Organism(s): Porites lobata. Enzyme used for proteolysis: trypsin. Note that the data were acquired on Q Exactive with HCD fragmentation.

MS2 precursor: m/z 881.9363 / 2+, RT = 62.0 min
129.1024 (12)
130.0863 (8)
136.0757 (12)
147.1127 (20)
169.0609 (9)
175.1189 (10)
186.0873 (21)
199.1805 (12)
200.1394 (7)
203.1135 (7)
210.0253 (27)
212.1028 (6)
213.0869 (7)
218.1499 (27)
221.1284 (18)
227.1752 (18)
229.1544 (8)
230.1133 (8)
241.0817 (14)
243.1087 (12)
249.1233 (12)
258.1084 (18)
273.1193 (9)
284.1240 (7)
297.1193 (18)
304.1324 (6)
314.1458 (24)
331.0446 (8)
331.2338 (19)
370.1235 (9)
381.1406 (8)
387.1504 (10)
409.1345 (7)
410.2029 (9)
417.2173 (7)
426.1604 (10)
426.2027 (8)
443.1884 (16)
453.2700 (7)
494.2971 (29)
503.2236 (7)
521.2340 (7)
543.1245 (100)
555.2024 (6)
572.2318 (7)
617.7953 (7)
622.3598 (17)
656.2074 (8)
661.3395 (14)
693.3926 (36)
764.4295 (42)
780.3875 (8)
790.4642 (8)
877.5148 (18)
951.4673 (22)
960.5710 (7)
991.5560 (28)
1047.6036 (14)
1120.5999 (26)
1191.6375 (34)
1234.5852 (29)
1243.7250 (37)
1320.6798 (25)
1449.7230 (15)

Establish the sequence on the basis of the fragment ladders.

Charge 2+ and m/z 881.9363 put the neutral mass of the precursor at 1761.858 Da.

Reading the y ions from the C-terminus, with water plus a proton (19.018) as the start:
y1 147.1127: +128.0949 = K
y2 218.1499: +71.0372 = A
y3 331.2338: +113.0839 = L/I
y4 494.2971: +163.0633 = Y
y5 622.3598: +128.0627 = Q
y6 693.3926: +71.0328 = A
y7 764.4295: +71.0369 = A
y8 877.5148: +113.0853 = L/I
y9 991.5560: +114.0412 = N
y10 1120.5999: +129.0439 = E
y11 1191.6375: +71.0376 = A
y12 1320.6798: +129.0423 = E
y13 1449.7230: +129.0432 = E
Remaining mass between the last y ion and MH+: 313.14 = an unread stretch

b series | from N-terminus | start H+ (1.007):
b2 186.0873: +185.0800 = a gap that could be A + N, or G + Q
b3 314.1458: +128.0585 = Q
b4 443.1884: +129.0426 = E
b5 572.2318: +129.0434 = E

These singly charged ions give only part of the sequence: <gap 185.0800>QEEAENLAAQYLAK. Each L may be isoleucine.

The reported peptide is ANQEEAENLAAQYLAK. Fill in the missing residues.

Gap 185.0800 -> AN (185.080)
The whole peptide comes to 1761.853 Da, against 1761.858 measured.

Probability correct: 99%
Fragment ions: 129.1024 -> y1-H2O | 130.0863 -> y1-NH3 | 136.0757 -> immonium Y | 147.1127 -> y1 | 169.0609 -> b2-NH3 | 186.0873 -> b2 | 200.1394 -> y2-H2O | 218.1499 -> y2 | 230.1133 -> int QE-CO | 243.1087 -> int NQ | 258.1084 -> int QE | 297.1193 -> b3-NH3 | 314.1458 -> b3 | 331.2338 -> y3 | 387.1504 -> int QEE | 426.1604 -> b4-NH3 | 443.1884 -> b4 | 494.2971 -> y4 | 555.2024 -> b5-NH3 | 572.2318 -> b5 | 622.3598 -> y5 | 693.3926 -> y6 | 764.4295 -> y7 | 780.3875 -> y14-H2O 2+ | 877.5148 -> y8 | 991.5560 -> y9 | 1120.5999 -> y10 | 1191.6375 -> y11 | 1320.6798 -> y12 | 1449.7230 -> y13